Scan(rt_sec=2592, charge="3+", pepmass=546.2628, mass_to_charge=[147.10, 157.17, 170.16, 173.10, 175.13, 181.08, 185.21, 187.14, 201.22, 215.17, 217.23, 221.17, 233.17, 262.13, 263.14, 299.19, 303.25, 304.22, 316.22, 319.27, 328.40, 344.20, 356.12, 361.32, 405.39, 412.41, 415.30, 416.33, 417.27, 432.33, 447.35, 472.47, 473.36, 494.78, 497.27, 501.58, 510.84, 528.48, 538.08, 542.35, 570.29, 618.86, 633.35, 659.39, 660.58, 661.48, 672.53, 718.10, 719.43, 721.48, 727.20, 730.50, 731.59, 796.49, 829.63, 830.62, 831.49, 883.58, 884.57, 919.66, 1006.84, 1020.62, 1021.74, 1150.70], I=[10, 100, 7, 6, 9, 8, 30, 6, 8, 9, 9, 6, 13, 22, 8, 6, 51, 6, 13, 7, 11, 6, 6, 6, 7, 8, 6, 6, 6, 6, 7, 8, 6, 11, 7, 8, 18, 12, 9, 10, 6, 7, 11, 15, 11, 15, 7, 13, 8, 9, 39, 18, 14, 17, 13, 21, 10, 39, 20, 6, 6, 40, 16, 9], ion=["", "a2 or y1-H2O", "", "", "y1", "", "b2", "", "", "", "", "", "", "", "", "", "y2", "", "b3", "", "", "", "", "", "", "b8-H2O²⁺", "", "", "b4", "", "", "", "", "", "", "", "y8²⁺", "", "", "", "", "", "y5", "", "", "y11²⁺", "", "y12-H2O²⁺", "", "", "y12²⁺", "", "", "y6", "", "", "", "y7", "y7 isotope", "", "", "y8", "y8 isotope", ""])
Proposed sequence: AIMTTVHSYTNDQR - 0.99
PTMs: none
Formula: C68H109N21O24S
Theoretical neutral mass: 1635.7675 Da
Error: -0.6 ppm
Matched intensity: 51%
Organism: Deinococcus radiodurans
Residues whose order the peaks leave open: A1-I2, T5-V6, T10-D12

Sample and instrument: Digestion protease: trypsin. Ion dissociation was performed by HCD. MS2 resolution: low (0.5 m/z tolerance).